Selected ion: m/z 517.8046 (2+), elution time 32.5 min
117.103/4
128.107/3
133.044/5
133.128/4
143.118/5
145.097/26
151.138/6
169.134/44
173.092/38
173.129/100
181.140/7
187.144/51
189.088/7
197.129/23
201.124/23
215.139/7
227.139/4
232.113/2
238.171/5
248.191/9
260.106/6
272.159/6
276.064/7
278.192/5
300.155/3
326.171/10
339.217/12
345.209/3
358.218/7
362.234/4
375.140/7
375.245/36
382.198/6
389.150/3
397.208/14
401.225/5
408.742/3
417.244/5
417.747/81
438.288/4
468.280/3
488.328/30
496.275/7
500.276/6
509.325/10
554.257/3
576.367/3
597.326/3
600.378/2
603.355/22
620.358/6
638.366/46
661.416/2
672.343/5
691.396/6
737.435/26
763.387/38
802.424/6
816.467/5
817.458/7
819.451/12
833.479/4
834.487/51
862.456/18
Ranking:
  TVPVEAVTSK[+4.0251] [very strong]
Calculated mass: 1033.5957 Da
Matched intensity: 55%
Cleavages seen: 8 of 9
Protein match: Src substrate cortactin (CTTN, Q14247)
Protein positions: 337-346
Protein's organism: Homo sapiens
Precursor neutral mass: 1033.595 Da
Order taken from the database: T1-V2
Ion assignments: y1 (151.138) | y2 (238.171) | y3 (339.217) | y4 (438.288) | y5 (509.325) | y6 (638.366) | y7 (737.435) | y8 (834.487) | y8(2+) (417.747) | b2 (201.124) | b6 (597.326) | y1-H2O (133.128) | y6-H2O (620.358) | y8-H2O (816.467) | y8-NH3 (817.458) | y8-H2O(2+) (408.742) | a2 (173.129) | int. VP-CO (169.134) | int. TS (189.088) | int. VP (197.129) | int. AVT (272.159) | int. VEA (300.155) | int. PVE (326.171) | int. PVEA (397.208) | int. PVEAV (496.275)

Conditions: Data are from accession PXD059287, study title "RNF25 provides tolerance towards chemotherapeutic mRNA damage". Organism: Homo sapiens. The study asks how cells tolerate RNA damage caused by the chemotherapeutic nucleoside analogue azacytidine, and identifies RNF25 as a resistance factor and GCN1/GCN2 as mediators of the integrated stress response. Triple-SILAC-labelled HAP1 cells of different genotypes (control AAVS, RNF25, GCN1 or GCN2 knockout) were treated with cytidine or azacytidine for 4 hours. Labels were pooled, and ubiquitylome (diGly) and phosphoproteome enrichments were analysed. Conditions of this sample: strain: HAP1; material: cells; dose: 5 µM; time: 4 hours; extract: diGly (ubiquitin remnant) peptide enrichment. Digestion: trypsin. Fragmentation: HCD; instrument: Q Exactive Plus.